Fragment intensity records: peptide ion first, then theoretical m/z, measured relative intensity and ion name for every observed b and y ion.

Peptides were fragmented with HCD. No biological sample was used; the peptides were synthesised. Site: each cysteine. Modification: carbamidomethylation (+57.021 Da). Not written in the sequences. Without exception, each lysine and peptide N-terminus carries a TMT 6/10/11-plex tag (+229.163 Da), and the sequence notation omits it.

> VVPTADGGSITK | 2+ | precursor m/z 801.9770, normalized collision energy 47
329.239	100	b1
376.276	15	y1
428.307	21	b2
477.323	14	y2
590.407	3	y3
626.407	1	b4
677.440	1	y4
734.461	1	y5
791.482	5	y6
906.509	1	y7
977.547	1	y8

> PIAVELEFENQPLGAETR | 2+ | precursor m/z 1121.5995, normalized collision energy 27
175.119	17	y1
276.167	71	y2
405.209	18	y3
440.307	81	b2
476.246	15	y4
511.344	90	b3
533.268	38	y5
610.413	98	b4
646.352	5	y6
739.455	83	b5
743.405	100	y7
852.539	47	b6
871.463	21	y8
981.582	70	b7
985.506	49	y9
1114.549	30	y10
1128.650	25	b8
1257.693	31	b9
1261.617	36	y11
1371.736	15	b10
1390.660	24	y12
1499.794	38	b11
1503.744	25	y13
1632.786	22	y14
1731.855	11	y15
1802.892	13	y16

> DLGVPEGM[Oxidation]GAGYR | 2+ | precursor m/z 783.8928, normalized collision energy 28
175.119	14	y1
345.197	50	b1
458.281	21	b2
515.303	43	b3
614.371	100	b4
727.319	14	y7
840.466	21	b6
953.415	29	y9

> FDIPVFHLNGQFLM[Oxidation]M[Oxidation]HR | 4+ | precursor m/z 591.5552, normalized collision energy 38
156.593	1	y2^2
175.119	23	y1
303.628	1	y4^2
312.178	12	y2
360.170	2	y5^2
377.239	8	b1
459.213	7	y3
492.266	100	b2
599.845	9	b8^2
605.350	73	b3
606.249	8	y4
656.866	8	b9^2
685.377	16	b10^2
702.402	12	b4
719.333	4	y5
749.406	12	b11^2
801.471	38	b5
822.940	3	b12^2
948.539	43	b6
1085.598	3	b7

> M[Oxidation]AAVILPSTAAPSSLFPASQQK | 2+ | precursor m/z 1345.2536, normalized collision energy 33
376.276	12	y1
377.206	9	b1
448.243	9	b2
504.334	11	y2
519.280	27	b3
618.348	51	b4
632.393	9	y3
709.896	2	y11^2
719.425	13	y4
731.432	75	b5
790.462	2	y5
844.516	100	b6
887.515	72	y6
923.499	4	y16^2
980.041	3	y17^2
1028.601	4	b8
1034.583	20	y7
1129.649	3	b9
1147.667	4	y8
1200.686	5	b10
1234.699	5	y9
1271.723	12	b11
1321.731	2	y10
1418.784	35	y11
1489.821	10	y12
1560.858	4	y13
1661.906	2	y14
1748.938	2	y15
1802.992	2	b16
1845.991	19	y16
1959.075	4	y17

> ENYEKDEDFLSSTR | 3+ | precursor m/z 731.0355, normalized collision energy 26
175.119	19	y1
359.213	8	b1
363.199	2	y3
450.231	3	y4
473.256	3	b2
561.813	7	b5^2
563.315	3	y5
619.327	43	b6^2
636.319	2	b3
683.848	14	b7^2
710.383	50	y6
713.872	16	y10^2
741.362	100	b8^2
765.362	7	b4
778.394	4	y11^2
814.896	16	b9^2
825.410	8	y7
859.925	4	y12^2
871.438	19	b10^2
914.954	12	b11^2
916.947	12	y13^2
954.453	23	y8
958.470	9	b12^2
1069.480	4	y9

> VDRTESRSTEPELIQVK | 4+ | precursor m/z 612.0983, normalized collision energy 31
238.176	3	y2^2
300.687	4	b3^2
302.205	7	y3^2
358.535	1	b7^3
358.747	4	y4^2
376.276	76	y1
415.732	4	b5^2
421.228	1	b9^3
444.266	6	b2
464.242	24	b10^3
475.344	79	y2
496.593	4	b11^3
537.299	1	b7^2
539.607	79	b12^3
577.302	93	b13^3
603.403	100	y3
614.997	74	b14^3
616.009	5	y14^3
657.683	54	b15^3
668.043	5	y15^3
690.706	6	b16^3
695.860	10	b10^2
716.487	17	y4
808.908	49	b12^2
829.571	4	y5
865.450	48	b13^2
921.992	20	b14^2
923.510	2	y14^2
986.021	7	b15^2
1055.666	3	y7

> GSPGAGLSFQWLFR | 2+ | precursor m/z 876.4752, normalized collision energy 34
175.119	36	y1
287.192	29	b1
322.187	9	y2
374.224	100	b2
435.271	7	y3
528.298	8	b4
599.335	15	b5
621.351	8	y4
656.357	11	b6
689.867	9	y12^2
733.383	4	y13^2
749.409	5	y5
769.441	19	b7
856.473	14	b8
896.478	5	y6
983.510	10	y7
1003.541	8	b9
1096.594	3	y8
1131.600	19	b10
1153.615	10	y9
1224.652	3	y10
1281.674	5	y11
1317.679	6	b11
1378.727	34	y12
1430.763	4	b12
1465.759	5	y13
1577.831	5	b13

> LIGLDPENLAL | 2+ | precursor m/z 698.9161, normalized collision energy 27
132.102	2	y1
203.139	9	y2
316.223	2	y3
343.254	4	b1
456.338	6	b2
513.360	1	b3
626.444	20	b4
656.361	4	y6
741.471	100	b5
838.524	1	b6
967.566	21	b7
1081.609	35	b8
1194.693	4	b9

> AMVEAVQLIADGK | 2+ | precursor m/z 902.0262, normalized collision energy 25
301.207	15	b1
376.276	7	y1
432.248	16	b2
433.297	100	y2
531.316	22	b3
548.324	16	y3
619.361	32	y4
660.359	23	b4
731.396	20	b5
732.445	23	y5
830.464	30	b6
845.529	16	y6
958.523	20	b7
973.588	22	y7
1071.607	18	b8
1143.693	11	y9
1184.691	15	b9
1255.728	7	b10
1272.736	11	y10
1370.755	29	b11
1427.777	1	b12
1502.845	4	y12